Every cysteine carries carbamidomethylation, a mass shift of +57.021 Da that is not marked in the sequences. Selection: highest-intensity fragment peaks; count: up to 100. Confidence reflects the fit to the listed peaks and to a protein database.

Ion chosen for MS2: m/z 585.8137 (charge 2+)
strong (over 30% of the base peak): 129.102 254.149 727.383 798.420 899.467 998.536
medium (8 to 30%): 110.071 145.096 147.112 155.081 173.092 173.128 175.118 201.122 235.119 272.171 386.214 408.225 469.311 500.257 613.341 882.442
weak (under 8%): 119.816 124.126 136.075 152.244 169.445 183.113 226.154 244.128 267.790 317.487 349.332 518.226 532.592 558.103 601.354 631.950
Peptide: ATVTANLNNPR, 99%
Modifications: none | Monoisotopic mass: 1169.6153 Da | Mass error: -2.1 ppm | Explained intensity: 56% | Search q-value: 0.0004 | Protein: Hypothetical lipoprotein (Fjoh_0092, A5FNU6) | Residues: 113-123 | Order taken from the database: A1-T2, V3-T4
Peak assignments: 145.096 (a2) | 155.081 (b2-H2O) | 173.092 (b2) | 173.128 (TV-CO internal) | 175.118 (y1) | 183.113 (TV-H2O internal) | 201.122 (TV internal) | 254.149 (b3-H2O) | 272.171 (y2) | 386.214 (y3) | 500.257 (y4) | 613.341 (y5) | 727.383 (y6) | 798.420 (y7) | 998.536 (y9)

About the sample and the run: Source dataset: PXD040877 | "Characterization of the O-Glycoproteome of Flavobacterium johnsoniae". Sample origin: Flavobacterium johnsoniae UW101. Experimental condition: strain: UW101; extract: SDS-PAGE gel bands, trypsin digest. Protease for the digest: trypsin. MS instrument: Orbitrap Fusion Lumos.